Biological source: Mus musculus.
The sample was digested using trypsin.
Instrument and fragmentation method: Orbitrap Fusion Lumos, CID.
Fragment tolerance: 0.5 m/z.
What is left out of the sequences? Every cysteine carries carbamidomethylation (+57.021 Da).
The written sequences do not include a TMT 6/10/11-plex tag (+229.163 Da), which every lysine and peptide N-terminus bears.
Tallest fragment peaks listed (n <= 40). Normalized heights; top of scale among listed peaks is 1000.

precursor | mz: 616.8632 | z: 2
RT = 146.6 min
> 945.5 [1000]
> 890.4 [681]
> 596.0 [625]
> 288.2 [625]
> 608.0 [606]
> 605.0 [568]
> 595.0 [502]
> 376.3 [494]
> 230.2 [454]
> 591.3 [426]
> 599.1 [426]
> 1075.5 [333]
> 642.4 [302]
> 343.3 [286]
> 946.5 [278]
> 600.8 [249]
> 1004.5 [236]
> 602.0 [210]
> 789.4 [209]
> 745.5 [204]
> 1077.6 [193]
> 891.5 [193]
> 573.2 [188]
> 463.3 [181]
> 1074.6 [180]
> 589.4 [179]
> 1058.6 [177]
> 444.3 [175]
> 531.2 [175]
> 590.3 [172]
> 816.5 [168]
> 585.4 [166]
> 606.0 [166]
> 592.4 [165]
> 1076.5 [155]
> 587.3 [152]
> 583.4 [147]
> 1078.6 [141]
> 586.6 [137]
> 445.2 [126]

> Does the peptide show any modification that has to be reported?
No reportable modification.

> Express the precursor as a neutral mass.
1231.712 Da, found by subtracting 1.00728 from the m/z and multiplying the difference by 2.

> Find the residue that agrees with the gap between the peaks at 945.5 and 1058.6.
Gap 113.1: leucine or isoleucine (L/I), residue mass 113.1.

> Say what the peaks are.
288.2: y2, 642.4: y6, 789.4: y7, 890.4: y8, 343.3: b1, 444.3: b2, 591.3: b3, 745.5: b5, 816.5: b6, 945.5: b7, 1058.6: b8, 608.0: prec-H2O^2+, 592.4: b3 13C, 891.5: y8 13C, 946.5: b7 13C

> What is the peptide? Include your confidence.
ITFPGAELR
Posterior probability: 0.99
Not ruled out: none in contention

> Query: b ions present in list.
b1, b2, b3, b5, b6, b7 and b8.

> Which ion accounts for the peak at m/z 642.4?
The annotation at m/z 642.4 is y6, which stands for the last 6 residues (PGAELR), charge 1+.